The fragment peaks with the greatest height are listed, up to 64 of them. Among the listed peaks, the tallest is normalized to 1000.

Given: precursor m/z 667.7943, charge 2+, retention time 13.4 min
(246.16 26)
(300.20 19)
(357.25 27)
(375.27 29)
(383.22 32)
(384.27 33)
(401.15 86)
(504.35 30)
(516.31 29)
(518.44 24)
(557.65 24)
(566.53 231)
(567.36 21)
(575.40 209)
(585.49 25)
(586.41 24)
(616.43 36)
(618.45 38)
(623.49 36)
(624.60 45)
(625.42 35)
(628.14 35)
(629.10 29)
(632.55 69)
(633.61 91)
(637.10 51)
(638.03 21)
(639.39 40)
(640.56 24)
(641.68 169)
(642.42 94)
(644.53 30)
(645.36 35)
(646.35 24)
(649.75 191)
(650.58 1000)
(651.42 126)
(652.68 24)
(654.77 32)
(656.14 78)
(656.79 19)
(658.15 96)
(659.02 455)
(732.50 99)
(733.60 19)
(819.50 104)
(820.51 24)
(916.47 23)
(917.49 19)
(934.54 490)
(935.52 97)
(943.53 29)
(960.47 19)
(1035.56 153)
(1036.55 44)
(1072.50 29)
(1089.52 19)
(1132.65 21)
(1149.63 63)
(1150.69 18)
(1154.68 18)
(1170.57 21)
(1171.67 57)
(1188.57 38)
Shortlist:
#1 ANNTN[+0.9840]SNNEEVK (98%)
Calculated monoisotopic mass: 1333.5746 Da
Precursor error: -0.4 ppm
Bond coverage: 11 of 11
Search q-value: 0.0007
From protein: LPXTG-motif cell wall anchor domain-containing protein (SAMN02745229_03947, A0A1M6FNZ2)
Organism: Butyrivibrio fibrisolvens
Stretches of unproven order: none
Matched peaks: y2 (246.16); y3 (375.27); y4 (504.35); y5 (618.45); y6 (732.50); y7 (819.50); y8 (934.54); y9 (1035.56); y9++ (518.44); y10 (1149.63); y10++ (575.40); y11++ (632.55); b3 (300.20); b4 (401.15); b5 (516.31); b9 (960.47); b10 (1089.52); b11 (1188.57); y3-H2O (357.25); y8-H2O (916.47); y10-NH3 (1132.65); y10-H2O++ (566.53); b4-H2O (383.22); b4-NH3 (384.27); b9-NH3 (943.53); b10-NH3 (1072.50); b11-H2O (1170.57); prec-H2O++ (659.02); y6 isotope (733.60); y7 isotope (820.51); y8 isotope (935.52); y9 isotope (1036.55); y10 isotope (1150.69)

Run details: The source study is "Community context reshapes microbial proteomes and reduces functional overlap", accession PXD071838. Digest: trypsin. Precursor fragmentation: CID. Expect fragment mass errors of up to 0.5 m/z.